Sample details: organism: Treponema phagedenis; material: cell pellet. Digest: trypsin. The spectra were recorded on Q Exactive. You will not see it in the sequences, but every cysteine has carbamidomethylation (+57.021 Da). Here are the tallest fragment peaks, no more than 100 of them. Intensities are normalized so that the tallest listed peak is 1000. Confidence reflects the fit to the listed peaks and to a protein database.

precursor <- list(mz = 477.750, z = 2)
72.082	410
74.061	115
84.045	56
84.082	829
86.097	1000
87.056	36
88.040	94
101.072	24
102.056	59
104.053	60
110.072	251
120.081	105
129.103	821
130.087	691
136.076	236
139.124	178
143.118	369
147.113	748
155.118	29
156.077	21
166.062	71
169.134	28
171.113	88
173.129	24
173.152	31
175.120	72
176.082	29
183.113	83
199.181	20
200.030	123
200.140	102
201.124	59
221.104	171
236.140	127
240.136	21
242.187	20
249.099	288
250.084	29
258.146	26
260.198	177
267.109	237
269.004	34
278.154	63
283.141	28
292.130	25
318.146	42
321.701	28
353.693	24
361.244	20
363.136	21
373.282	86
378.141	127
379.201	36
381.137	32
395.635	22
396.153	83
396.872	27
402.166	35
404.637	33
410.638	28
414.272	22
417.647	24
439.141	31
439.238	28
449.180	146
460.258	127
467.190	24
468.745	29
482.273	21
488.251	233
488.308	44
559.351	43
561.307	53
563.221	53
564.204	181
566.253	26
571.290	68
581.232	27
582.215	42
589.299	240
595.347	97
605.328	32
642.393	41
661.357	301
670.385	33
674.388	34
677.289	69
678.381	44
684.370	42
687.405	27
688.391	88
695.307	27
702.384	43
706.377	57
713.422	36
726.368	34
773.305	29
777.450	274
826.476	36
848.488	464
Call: EHEAN[Deamidated]LIK (prob. 0.99)
Theoretical neutral mass: 953.4818 Da
Share of listed intensity explained: 52%
Bonds covered: 6 of 7
Neutral mass: 953.485 Da
Order not shown by the fragments: E1-H2
Assigned peaks:
mz,ion
86.097,imm L/I
84.082,imm K-NH3
129.103,y1-H2O
147.113,y1
130.087,y1-NH3
249.099,b2-H2O
110.072,imm H
267.109,b2
564.204,b5-H2O
260.198,y2
449.180,b4-H2O
378.141,b3-H2O
688.391,y6
373.282,y3
396.153,b3
677.289,b6-H2O
102.056,a1
84.045,imm E-H2O
488.308,y4
559.351,y5
582.215,b5
670.385,y6-H2O
468.745,precursor-H2O^2
695.307,b6
467.190,b4
242.187,y2-H2O